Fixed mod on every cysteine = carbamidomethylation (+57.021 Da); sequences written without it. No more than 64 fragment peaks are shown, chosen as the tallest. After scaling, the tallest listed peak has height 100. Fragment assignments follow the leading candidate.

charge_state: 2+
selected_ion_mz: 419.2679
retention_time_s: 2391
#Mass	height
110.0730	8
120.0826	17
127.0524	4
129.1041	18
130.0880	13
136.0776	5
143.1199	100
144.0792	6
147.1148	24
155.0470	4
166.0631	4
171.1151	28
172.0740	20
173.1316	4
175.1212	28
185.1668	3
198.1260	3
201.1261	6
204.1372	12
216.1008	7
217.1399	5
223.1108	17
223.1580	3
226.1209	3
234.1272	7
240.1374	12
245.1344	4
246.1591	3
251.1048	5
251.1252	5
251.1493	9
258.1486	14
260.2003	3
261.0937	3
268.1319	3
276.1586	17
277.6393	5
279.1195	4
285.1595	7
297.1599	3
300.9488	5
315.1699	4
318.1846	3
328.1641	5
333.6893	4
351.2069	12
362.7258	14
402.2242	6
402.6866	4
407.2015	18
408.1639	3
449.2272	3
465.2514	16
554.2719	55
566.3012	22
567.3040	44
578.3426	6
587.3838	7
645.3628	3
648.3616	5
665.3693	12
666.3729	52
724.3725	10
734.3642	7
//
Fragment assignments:
| m/z | ion |
|---|---|
| 110.0730 | immonium H |
| 129.1041 | y(1)-H2O |
| 130.0880 | y(1)-NH3 |
| 147.1148 | y(1) |
| 223.1580 | a(2) |
| 260.2003 | y(2) |
| 362.7258 | y(6)++ |
| 465.2514 | b(4) |
| 578.3426 | b(5) |
| 587.3838 | y(5) |
First choice: LHVDIIK
How sure: fairly confident
PTMs: none | Chemical formula: C39H68N10O10 | Precursor mass error: +11.0 ppm | Bond coverage: 5 of 6 | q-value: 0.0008

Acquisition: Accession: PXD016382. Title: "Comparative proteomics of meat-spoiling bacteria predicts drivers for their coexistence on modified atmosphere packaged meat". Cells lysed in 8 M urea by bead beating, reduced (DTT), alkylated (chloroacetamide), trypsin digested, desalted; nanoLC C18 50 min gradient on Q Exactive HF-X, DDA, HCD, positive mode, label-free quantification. Sample conditions: material: bacterial cells; medium: meat simulation medium; time: exponential growth phase. The peptides come from proteins digested with trypsin. Instrument and fragmentation method: Q Exactive HF-X, HCD.